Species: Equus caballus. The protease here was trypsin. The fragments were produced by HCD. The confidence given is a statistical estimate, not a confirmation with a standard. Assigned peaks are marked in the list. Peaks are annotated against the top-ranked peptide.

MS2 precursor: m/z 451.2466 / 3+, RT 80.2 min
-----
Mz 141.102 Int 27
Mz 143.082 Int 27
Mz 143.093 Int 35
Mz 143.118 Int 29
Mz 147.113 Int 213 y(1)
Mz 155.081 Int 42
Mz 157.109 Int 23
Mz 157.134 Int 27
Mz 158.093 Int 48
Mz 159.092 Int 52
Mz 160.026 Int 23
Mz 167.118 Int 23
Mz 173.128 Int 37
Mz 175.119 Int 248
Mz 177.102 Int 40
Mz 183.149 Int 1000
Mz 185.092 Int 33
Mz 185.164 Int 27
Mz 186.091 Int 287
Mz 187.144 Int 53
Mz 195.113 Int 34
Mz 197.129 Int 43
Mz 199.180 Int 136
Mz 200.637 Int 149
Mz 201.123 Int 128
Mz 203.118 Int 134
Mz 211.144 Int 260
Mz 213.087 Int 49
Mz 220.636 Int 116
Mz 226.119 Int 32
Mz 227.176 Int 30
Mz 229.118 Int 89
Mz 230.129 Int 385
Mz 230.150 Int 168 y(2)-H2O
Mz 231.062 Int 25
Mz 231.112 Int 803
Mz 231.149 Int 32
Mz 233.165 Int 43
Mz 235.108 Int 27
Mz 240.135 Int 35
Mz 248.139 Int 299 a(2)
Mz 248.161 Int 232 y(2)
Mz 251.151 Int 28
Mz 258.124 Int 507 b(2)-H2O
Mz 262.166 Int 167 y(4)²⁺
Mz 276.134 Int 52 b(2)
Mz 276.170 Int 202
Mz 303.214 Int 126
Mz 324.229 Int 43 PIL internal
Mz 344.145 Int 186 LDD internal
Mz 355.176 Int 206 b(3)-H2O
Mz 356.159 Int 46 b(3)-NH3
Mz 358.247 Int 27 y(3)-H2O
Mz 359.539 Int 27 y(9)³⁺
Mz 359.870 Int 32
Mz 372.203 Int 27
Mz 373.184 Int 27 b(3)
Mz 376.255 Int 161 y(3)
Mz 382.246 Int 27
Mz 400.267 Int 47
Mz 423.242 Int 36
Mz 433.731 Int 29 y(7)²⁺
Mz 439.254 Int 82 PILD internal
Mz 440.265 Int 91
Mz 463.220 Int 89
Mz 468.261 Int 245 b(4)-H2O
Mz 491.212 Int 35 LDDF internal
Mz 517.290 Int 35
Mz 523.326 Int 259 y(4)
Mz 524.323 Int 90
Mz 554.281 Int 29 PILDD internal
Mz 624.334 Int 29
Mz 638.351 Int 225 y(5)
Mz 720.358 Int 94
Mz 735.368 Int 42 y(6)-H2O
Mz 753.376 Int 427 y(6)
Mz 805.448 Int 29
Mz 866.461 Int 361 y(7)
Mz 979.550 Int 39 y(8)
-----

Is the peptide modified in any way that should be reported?
No modification to report.

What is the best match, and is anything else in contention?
{"QFPILDDFKTK": 0.99}